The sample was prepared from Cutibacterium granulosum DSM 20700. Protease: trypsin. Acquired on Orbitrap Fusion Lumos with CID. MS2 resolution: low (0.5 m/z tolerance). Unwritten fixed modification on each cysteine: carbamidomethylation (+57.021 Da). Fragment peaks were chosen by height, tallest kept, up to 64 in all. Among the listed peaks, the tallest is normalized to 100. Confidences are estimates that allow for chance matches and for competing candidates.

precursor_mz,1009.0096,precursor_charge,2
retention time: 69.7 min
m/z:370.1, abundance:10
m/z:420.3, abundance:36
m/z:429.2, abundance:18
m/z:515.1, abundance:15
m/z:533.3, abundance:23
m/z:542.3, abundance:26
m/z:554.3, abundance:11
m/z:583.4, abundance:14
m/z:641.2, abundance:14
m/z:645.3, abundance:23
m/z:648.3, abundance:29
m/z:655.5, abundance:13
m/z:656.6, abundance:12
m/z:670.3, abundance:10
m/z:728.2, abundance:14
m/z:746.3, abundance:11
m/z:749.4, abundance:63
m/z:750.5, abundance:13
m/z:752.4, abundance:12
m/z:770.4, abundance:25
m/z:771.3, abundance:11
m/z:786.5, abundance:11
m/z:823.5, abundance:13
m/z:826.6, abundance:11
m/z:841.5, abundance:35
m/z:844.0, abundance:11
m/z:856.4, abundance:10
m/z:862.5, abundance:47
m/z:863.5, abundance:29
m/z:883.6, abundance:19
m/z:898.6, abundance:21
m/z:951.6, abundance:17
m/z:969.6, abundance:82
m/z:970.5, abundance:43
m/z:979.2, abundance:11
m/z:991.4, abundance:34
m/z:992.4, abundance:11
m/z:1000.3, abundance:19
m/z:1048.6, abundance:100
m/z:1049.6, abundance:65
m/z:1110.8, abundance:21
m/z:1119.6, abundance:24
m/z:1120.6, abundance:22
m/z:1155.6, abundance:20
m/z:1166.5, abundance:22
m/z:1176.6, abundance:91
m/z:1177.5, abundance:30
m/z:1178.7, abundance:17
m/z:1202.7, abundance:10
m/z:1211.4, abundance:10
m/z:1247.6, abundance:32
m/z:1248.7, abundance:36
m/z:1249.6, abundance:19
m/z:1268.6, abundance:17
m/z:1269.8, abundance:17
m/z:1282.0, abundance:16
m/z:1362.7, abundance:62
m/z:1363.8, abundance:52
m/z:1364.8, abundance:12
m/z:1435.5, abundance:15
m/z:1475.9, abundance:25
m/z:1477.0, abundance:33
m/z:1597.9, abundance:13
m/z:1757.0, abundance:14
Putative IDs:
1. LAEDLLDAGAGEITDLSASR - very strong, 99%
Modifications: none
Theoretical neutral mass: 2016.0011 Da
Error: +1.7 ppm
Matched intensity: 70%
Bond coverage: 13 of 19
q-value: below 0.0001
From protein: Porphobilinogen deaminase (hemC, U1FB91)
Location: 314-333
Taxon: Cutibacterium granulosum
Observed mass: 2016.005 Da
Order taken from the database: L1-D4, S17-R20
Marked peaks:
m/z:370.1, abundance:10, id:n/a
m/z:420.3, abundance:36, id:y4+
m/z:429.2, abundance:18, id:b4+
m/z:515.1, abundance:15, id:n/a
m/z:533.3, abundance:23, id:y5+
m/z:542.3, abundance:26, id:b5+
m/z:554.3, abundance:11, id:n/a
m/z:583.4, abundance:14, id:n/a
m/z:641.2, abundance:14, id:n/a
m/z:645.3, abundance:23, id:n/a
m/z:648.3, abundance:29, id:y6+
m/z:655.5, abundance:13, id:b6+
m/z:656.6, abundance:12, id:n/a
m/z:670.3, abundance:10, id:n/a
m/z:728.2, abundance:14, id:n/a
m/z:746.3, abundance:11, id:n/a
m/z:749.4, abundance:63, id:y7+
m/z:750.5, abundance:13, id:y7+ M+1
m/z:752.4, abundance:12, id:b7-H2O+
m/z:770.4, abundance:25, id:b7+
m/z:771.3, abundance:11, id:b7+ M+1
m/z:786.5, abundance:11, id:n/a
m/z:823.5, abundance:13, id:b8-H2O+
m/z:826.6, abundance:11, id:n/a
m/z:841.5, abundance:35, id:b8+
m/z:844.0, abundance:11, id:n/a
m/z:856.4, abundance:10, id:n/a
m/z:862.5, abundance:47, id:y8+
m/z:863.5, abundance:29, id:y8+ M+1
m/z:883.6, abundance:19, id:n/a
m/z:898.6, abundance:21, id:b9+
m/z:951.6, abundance:17, id:n/a
m/z:969.6, abundance:82, id:b10+
m/z:970.5, abundance:43, id:b10+ M+1
m/z:979.2, abundance:11, id:n/a
m/z:991.4, abundance:34, id:y9+
m/z:992.4, abundance:11, id:y9+ M+1
m/z:1000.3, abundance:19, id:p-H2O++
m/z:1048.6, abundance:100, id:y10+
m/z:1049.6, abundance:65, id:y10+ M+1
m/z:1110.8, abundance:21, id:n/a
m/z:1119.6, abundance:24, id:y11+
m/z:1120.6, abundance:22, id:n/a
m/z:1155.6, abundance:20, id:b12+
m/z:1166.5, abundance:22, id:n/a
m/z:1176.6, abundance:91, id:y12+
m/z:1177.5, abundance:30, id:y12+ M+1
m/z:1178.7, abundance:17, id:n/a
m/z:1202.7, abundance:10, id:n/a
m/z:1211.4, abundance:10, id:n/a
m/z:1247.6, abundance:32, id:y13+
m/z:1248.7, abundance:36, id:n/a
m/z:1249.6, abundance:19, id:n/a
m/z:1268.6, abundance:17, id:b13+
m/z:1269.8, abundance:17, id:n/a
m/z:1282.0, abundance:16, id:n/a
m/z:1362.7, abundance:62, id:y14+
m/z:1363.8, abundance:52, id:y14+ M+1
m/z:1364.8, abundance:12, id:n/a
m/z:1435.5, abundance:15, id:n/a
m/z:1475.9, abundance:25, id:y15+
m/z:1477.0, abundance:33, id:n/a
m/z:1597.9, abundance:13, id:b16+
m/z:1757.0, abundance:14, id:n/a